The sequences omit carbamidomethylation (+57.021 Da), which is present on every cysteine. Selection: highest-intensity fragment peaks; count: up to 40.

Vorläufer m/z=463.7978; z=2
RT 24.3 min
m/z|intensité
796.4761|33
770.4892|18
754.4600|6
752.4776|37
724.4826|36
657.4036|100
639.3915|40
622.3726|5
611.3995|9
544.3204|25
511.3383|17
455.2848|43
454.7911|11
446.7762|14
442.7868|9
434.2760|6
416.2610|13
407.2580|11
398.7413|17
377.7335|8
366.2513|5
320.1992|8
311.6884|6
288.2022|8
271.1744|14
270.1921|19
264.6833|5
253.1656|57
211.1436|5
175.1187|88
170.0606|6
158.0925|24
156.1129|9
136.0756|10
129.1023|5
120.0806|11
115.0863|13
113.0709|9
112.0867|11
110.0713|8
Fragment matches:
  175.1187 y1
  288.2022 y2
  416.2610 y3
  544.3204 y4
  657.4036 y5
  407.2580 y6²⁺
  270.1921 b2
  511.3383 b4
  639.3915 b5
  320.1992 b5²⁺
  752.4776 b6
  158.0925 y1-NH3
  271.1744 y2-NH3
  796.4761 y6-NH3
  398.7413 y6-NH3²⁺
  253.1656 b2-NH3
  366.2513 b3-NH3
  622.3726 b5-NH3
  311.6884 b5-NH3²⁺
  611.3995 a5
  724.4826 a6
  454.7911 precursor-H2O²⁺
  455.2848 precursor-NH3²⁺
  112.0867 imm. R-NH3
Best hit: LRLQQLR
P(correct): 0.90
Elemental formula: C40H75N15O10; Calculated monoisotopic mass: 925.5821 Da; Error: -1.2 ppm; Explained intensity: 82%; Bonds covered: 6 of 6; Order not shown by the fragments: none

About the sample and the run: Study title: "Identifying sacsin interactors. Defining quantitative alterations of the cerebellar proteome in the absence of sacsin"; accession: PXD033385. The study covers Homo sapiens and Mus musculus. The study asks what sacsin, the protein lost in the neurodegenerative ataxia ARSACS, does in neurons. Endogenous sacsin was immunoprecipitated from SH-SY5Y cells differentiated into neurons, with SACS knockout cells as the negative control, to find its interactors. Label-free proteomics compared cerebella of 5-month-old Sacs knockout and wild-type mice (3 each, each injected twice). Experimental condition: strain: C57BL/6; material: cerebellum; genotype: wild type; extract: whole tissue lysate (8 M urea); method: Orbitrap Exploris 480. Digest: trypsin. Method used for fragmentation: HCD.